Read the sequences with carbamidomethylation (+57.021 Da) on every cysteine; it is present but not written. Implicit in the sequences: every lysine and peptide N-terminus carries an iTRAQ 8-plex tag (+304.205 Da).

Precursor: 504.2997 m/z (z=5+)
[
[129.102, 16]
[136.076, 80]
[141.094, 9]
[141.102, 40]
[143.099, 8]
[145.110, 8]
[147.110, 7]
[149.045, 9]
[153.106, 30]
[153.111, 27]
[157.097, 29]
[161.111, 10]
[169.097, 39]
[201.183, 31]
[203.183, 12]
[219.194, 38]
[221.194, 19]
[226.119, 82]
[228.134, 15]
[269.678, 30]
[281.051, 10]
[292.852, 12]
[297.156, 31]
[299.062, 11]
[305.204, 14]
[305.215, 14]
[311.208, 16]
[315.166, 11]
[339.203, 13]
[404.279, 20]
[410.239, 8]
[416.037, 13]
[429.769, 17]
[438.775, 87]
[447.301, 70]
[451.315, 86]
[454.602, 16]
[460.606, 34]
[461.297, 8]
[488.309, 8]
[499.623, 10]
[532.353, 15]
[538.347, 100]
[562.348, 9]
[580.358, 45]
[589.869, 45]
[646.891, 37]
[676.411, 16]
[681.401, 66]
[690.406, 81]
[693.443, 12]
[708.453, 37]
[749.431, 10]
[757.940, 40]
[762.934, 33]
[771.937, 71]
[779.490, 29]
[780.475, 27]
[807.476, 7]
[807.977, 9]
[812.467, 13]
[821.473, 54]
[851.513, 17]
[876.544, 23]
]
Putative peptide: VGKLGDNSYVPAGLSK (99%)
PTMs: only the fixed ones
Theoretical neutral mass: 2516.4731 Da
Mass error: -4.3 ppm
Order not shown by the fragments: L4-G5, G13-L14
Peak annotations: y(2) (538.347) | y(6)^2 (438.775) | y(1) (451.315) | internal PAG (226.119) | b(8)^2 (690.406) | Imm-Y (136.076) | b(9)^2 (771.937) | b(3)^2 (447.301) | b(8)-18^2 (681.401) | b(10)^2 (821.473) | b(6)^2 (589.869) | internal PA-28 (141.102) | internal PA (169.097) | b(7)^2 (646.891) | y(4) (708.453) | b(9)-18^2 (762.934) | y(2)^2 (269.678) | y(5) (779.490) | y(6) (876.544) | b(1) (404.279) | y(6)-18^2 (429.769) | b(5)^2 (532.353) | whole tag (305.215) | b(10)-18^2 (812.467) | internal PAGL (339.203) | b(2) (461.297) | y(7)^2 (488.309)

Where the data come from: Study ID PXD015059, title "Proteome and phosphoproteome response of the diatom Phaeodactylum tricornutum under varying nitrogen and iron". The analysed material came from Phaeodactylum tricornutum. Experimental condition: material: cells; fraction: fraction 3. Spectra from LTQ Orbitrap Velos.